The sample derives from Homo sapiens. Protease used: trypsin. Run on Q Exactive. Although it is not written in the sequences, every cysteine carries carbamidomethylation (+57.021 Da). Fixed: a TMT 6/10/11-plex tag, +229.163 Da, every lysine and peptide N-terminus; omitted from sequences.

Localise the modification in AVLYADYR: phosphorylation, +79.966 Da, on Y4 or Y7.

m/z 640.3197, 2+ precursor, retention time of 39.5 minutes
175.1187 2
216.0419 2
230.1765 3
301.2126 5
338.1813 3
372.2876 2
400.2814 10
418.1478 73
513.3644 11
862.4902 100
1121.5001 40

A fit to y2 at 418.1478 and b6 at 862.4902 is obtained with Y7 and not with Y4. Localized to Y7: AVLYADY[Phospho]R.

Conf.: 0.98
Peaks accounted for:
m/z 175.1187: y1
m/z 418.1478: y2
m/z 301.2126: b1
m/z 400.2814: b2
m/z 513.3644: b3
m/z 862.4902: b6
m/z 372.2876: a2
m/z 216.0419: Y(ph) immonium